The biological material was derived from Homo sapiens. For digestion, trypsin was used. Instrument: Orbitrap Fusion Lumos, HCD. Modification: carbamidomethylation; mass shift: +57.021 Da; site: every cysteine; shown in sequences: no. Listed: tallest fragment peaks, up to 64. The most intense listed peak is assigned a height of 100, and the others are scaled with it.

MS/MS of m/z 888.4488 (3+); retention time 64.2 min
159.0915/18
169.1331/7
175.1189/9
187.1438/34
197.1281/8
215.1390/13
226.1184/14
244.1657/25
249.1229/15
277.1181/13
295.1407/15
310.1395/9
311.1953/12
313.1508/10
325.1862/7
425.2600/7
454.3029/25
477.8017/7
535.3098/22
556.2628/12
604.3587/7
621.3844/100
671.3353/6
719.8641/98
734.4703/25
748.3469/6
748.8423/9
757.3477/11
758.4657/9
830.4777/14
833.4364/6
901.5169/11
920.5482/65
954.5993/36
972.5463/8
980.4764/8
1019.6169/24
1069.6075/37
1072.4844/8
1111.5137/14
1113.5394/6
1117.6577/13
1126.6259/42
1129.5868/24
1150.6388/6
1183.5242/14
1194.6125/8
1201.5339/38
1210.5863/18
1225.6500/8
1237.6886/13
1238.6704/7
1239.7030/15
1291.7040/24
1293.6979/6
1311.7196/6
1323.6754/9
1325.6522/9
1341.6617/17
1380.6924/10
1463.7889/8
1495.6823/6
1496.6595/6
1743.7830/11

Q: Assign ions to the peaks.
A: 175.12 y1 +R; 425.26 y3 +LH; 621.38 y5 +PV; 311.20 y5^2; 734.47 y6 +L; 920.55 y7 +W; 1019.62 y8 +V; 1237.69 y10 +SM; 277.12 b2 +EF; 1072.48 b8; 1201.53 b9 +E; 757.35 b12^2 +PQS; 1743.78 b14 +MV; 604.36 y5-17; 1183.52 b9-18; 1495.68 b12-18; 1496.66 b12-17; 748.35 b12-18^2; 1111.51 b18-17^2; 249.12 a2; 295.14 internal PQS-18; 313.15 internal PQS; 159.09 immonium W; 748.84 b12-18^2 M+1

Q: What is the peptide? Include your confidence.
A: EFIDWMHLEPQSMVWLPVLHR
Match confidence: very high, 99%

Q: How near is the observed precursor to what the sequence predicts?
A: Since the calculated m/z is 888.4469, the error works out to +2.1 ppm.

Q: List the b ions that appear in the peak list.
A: b2, b8, b9, b12 and b14.

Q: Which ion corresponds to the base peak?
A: The ion observed at m/z 621.3844 is y5. It represents the last 5 residues (PVLHR), charge 1+.

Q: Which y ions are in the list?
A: y1, y3, y5, y6, y7, y8 and y10.